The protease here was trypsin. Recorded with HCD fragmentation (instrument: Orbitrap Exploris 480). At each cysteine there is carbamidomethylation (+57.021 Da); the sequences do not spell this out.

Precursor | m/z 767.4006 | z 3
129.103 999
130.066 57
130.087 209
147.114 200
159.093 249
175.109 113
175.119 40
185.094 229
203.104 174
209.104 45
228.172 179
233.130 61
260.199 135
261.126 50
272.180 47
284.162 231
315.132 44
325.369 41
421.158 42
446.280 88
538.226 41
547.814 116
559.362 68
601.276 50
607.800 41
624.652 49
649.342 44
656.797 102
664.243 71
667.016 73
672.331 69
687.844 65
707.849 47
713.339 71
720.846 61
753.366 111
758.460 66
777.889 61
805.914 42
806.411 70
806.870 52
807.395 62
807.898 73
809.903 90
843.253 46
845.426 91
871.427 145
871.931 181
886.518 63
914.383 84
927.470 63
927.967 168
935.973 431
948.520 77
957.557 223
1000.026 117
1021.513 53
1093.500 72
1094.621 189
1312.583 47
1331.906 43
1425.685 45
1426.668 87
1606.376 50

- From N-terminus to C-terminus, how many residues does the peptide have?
  Peptide length = 19 residues.

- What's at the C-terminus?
  It is lysine (K).

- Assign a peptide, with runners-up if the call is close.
  TTVKPYCNEIHAQAQLWLK
Match confidence: 0.99

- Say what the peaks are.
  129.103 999 y1-H2O
130.066 57 ?
130.087 209 y1-NH3
147.114 200 y1
159.093 249 immonium W
175.109 113 a2
175.119 40 ?
185.094 229 b2-H2O
203.104 174 b2
209.104 45 internal-HA
228.172 179 internal-VK
233.130 61 internal-PY-CO
260.199 135 y2
261.126 50 internal-PY
272.180 47 ?
284.162 231 b3-H2O
315.132 44 ?
325.369 41 ?
421.158 42 internal-PYC
446.280 88 y3
538.226 41 ?
547.814 116 y9++
559.362 68 y4
601.276 50 ?
607.800 41 ?
624.652 49 ?
649.342 44 ?
656.797 102 ?
664.243 71 internal-PYCNE
667.016 73 y16+++
672.331 69 b11++
687.844 65 ?
707.849 47 b12++
713.339 71 ?
720.846 61 ?
753.366 111 ?
758.460 66 y6
777.889 61 ?
805.914 42 y13++
806.411 70 y13++ 13C
806.870 52 ?
807.395 62 b14++
807.898 73 b14++ 13C
809.903 90 ?
843.253 46 ?
845.426 91 ?
871.427 145 b15++
871.931 181 b15++ 13C
886.518 63 y7
914.383 84 ?
927.470 63 ?
927.967 168 b16++
935.973 431 y15++
948.520 77 ?
957.557 223 y8
1000.026 117 y16++
1021.513 53 ?
1093.500 72 b9
1094.621 189 y9
1312.583 47 ?
1331.906 43 ?
1425.685 45 ?
1426.668 87 ?
1606.376 50 ?